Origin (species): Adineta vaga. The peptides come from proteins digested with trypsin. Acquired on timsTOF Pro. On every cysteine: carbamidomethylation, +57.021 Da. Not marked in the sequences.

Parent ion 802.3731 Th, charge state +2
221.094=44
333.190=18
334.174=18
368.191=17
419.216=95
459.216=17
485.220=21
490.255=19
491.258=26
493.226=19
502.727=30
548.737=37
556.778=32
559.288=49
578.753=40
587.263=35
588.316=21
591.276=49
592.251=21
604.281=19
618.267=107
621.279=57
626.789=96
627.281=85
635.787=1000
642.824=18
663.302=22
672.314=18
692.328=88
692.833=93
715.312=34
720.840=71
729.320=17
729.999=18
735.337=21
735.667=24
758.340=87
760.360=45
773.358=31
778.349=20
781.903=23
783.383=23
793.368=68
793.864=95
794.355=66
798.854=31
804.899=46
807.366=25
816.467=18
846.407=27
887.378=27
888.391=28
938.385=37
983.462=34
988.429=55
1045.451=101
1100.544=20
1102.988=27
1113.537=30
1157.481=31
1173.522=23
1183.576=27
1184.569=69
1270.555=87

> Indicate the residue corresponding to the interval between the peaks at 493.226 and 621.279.
Gap 128.053: glutamine (Q), residue mass 128.059.

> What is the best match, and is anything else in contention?
YGLPQGTEHQCWK [firm, 99%]

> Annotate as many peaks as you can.
221.094: b2; 333.190: y2; 334.174: b3; 493.226: y3; 559.288: b5; 578.753: y9-NH3²⁺; 587.263: y9²⁺; 621.279: y4; 626.789: y10-H2O²⁺; 627.281: b11-H2O²⁺; 635.787: y10²⁺; 692.328: y11²⁺; 692.833: y11²⁺ iso1; 720.840: y12²⁺; 729.320: b12²⁺; 758.340: y5; 793.368: prec-H2O²⁺; 793.864: prec-NH3²⁺; 846.407: b8; 887.378: y6; 983.462: b9; 988.429: y7; 1045.451: y8; 1173.522: y9; 1270.555: y10

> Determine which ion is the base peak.
The ion at m/z 635.787 is y10²⁺, corresponding to the last 10 residues (PQGTEHQCWK), charge 2+.